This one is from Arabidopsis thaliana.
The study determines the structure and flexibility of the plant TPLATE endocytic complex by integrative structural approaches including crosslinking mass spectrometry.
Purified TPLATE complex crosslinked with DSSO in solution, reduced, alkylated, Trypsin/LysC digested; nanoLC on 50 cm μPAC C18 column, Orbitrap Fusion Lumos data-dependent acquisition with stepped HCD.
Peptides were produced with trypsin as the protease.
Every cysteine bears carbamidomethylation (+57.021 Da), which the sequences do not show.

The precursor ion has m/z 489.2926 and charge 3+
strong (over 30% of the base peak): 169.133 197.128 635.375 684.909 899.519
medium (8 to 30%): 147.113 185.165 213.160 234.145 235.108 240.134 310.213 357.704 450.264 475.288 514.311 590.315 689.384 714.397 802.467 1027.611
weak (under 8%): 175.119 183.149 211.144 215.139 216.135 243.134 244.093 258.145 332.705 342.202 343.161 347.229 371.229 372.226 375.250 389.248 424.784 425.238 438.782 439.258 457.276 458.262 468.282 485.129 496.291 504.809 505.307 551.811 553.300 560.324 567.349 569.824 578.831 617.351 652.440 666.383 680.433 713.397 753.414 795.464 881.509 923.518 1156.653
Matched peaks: y1 +K (147.113), y2 +S (234.145), y3 +L (347.229), y4 +Q (475.288), y5 +D (590.315), y6 +V (689.384), y7 +L (802.467), y8 +P (899.519), y8 2+ (450.264), y9 +K (1027.611), y9 2+ (514.311), y10 +E (1156.653), y10 2+ (578.831), y11 2+ +L (635.375), y12 2+ +V (684.909), b2 +PV (197.128), b3 +L (310.213), b4 +E (439.258), b5 +K (567.349), b6 2+ +P (332.705), b7 2+ +L (389.248), b8 2+ +V (438.782), b9 2+ +D (496.291), b10 2+ +Q (560.324), y2-H2O (216.135), y4-H2O (457.276), y4-NH3 (458.262), y8-H2O (881.509), y9-H2O 2+ (505.307), y10-H2O 2+ (569.824), b10-NH3 2+ (551.811), a2 (169.133), int. PL-CO (183.149), int. VL-CO (185.165), int. PL (211.144), int. VL (213.160), int. LE-CO (215.139), int. EK-H2O (240.134), int. LE (243.134), int. DQ (244.093), int. EK (258.145), int. VLE (342.202), int. VDQ (343.161), int. LEK (371.229), int. PLVD (425.238), int. LEKP (468.282), int. PLVDQ (553.300), int. PLVDQL (666.383)
Peptide matches:
#1 PVLEKPLVDQLSK (confidence 99%)
PTMs: none
Formula: C67H116N16O20
Theoretical neutral mass: 1464.8552 Da
Backbone bonds with an ion: 12 of 12
Specificity: one end was not made by the enzyme